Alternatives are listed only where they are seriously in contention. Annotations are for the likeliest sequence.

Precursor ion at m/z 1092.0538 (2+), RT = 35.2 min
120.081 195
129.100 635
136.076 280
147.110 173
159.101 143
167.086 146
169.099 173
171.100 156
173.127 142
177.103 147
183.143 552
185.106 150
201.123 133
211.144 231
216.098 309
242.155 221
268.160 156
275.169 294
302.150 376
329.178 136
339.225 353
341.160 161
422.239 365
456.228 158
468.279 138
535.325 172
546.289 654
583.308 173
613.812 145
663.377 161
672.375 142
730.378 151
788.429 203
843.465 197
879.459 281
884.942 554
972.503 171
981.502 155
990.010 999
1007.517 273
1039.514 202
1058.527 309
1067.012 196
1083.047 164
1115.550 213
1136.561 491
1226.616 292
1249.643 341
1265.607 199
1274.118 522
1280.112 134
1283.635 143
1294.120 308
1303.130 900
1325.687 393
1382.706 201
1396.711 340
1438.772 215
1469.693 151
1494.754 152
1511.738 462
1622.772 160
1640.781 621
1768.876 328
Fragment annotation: 275.17: y3 +GAK, 422.24: y4 +F, 535.33: y5 +L, 663.38: y6 +Q, 879.46: y8 +SE, 1007.52: y9 +Q, 1136.56: y10 +E, 1249.64: y11 +L, 1396.71: y12 +F, 1511.74: y13 +D, 1640.78: y14 +E, 1768.88: y15 +K, 884.94: y15++, 990.01: y17++ +PI, 302.15: b3 +GFP, 672.38: b6 +IKE, 201.12: y2-NH3, 1622.77: y14-H2O, 981.50: y17-NH3++, 177.10: a2, 1083.05: p-H2O++, 211.14: int(PI), 216.10: int(QS), 468.28: int(PIKE), 583.31: int(PIKED), 730.38: int(PIKEDF), 120.08: immonium F
Peptide call: GFPIKEDFLEQSEQLFGAK
Probability: 0.99
PTMs: none
Elemental formula: C101H151N23O31
Calculated monoisotopic mass: 2182.0946 Da
Bonds covered: 14 of 18
Source protein: Alpha-2-antiplasmin (SERPINF2, P08697)
Residues: 171-189
Residues the ladder does not order: G1-F2, S12-E13, G17-K19

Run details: Sample from Homo sapiens. Sample conditions: material: amniotic fluid. Protein cleavage by trypsin. Analysis was carried out on Orbitrap Exploris 480.